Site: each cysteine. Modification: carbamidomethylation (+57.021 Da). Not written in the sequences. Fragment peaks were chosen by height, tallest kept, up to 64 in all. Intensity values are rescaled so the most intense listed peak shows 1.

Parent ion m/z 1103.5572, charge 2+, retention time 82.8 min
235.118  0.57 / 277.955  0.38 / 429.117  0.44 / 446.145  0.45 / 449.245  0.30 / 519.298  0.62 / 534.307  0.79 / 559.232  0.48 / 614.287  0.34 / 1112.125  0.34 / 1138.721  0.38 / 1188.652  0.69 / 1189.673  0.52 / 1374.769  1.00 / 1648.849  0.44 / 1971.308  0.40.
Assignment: CNNGICIPVTESILTPHIPA (about even, 60%)
Neutral mass: 2205.100 Da
Peak annotations: 429.117 [b(4)-NH3]; 446.145 [b(4)]; 534.307 [y(5)]; 559.232 [b(5)]; 1374.769 [y(13)]

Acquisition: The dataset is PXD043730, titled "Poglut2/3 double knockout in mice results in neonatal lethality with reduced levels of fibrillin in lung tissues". Sample: Mus musculus. The digest was prepared with trypsin. These are HCD spectra acquired on Q Exactive.